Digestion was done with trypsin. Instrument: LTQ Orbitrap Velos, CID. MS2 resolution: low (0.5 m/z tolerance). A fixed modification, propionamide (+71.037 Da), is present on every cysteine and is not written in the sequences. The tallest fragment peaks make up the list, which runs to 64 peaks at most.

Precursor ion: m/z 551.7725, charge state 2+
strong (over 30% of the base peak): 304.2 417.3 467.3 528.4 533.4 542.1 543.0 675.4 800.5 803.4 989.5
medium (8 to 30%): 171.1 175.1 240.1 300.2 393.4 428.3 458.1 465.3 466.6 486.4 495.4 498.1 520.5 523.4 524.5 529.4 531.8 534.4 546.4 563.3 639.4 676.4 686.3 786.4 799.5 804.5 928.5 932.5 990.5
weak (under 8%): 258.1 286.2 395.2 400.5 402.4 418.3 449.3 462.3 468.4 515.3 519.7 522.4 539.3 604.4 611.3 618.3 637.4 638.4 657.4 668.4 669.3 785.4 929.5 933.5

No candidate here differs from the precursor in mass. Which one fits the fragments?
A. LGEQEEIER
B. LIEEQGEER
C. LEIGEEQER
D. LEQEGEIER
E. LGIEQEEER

The peptide is LGEQEEIER (A). Matched b and y ions: 17 for A, 7 for B, 7 for C, 9 for D and 9 for E.

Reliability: 99%
Assigned peaks:
171.1: b2
175.1: y1
286.2: y2-H2O
300.2: b3
304.2: y2
393.4: y6-H2O^2
402.4: y6^2
417.3: y3
418.3: y3 13C
428.3: b4
486.4: y8-H2O^2
495.4: y8^2
539.3: b5-H2O
543.0: precursor-H2O^2
546.4: y4
657.4: y5-H2O
668.4: b6-H2O
669.3: b6-NH3
675.4: y5
676.4: y5 13C
686.3: b6
785.4: y6-H2O
786.4: y6-NH3
799.5: b7
803.4: y6
804.5: y6 13C
928.5: b8
929.5: b8 13C
932.5: y7
933.5: y7 13C
989.5: y8
990.5: y8 13C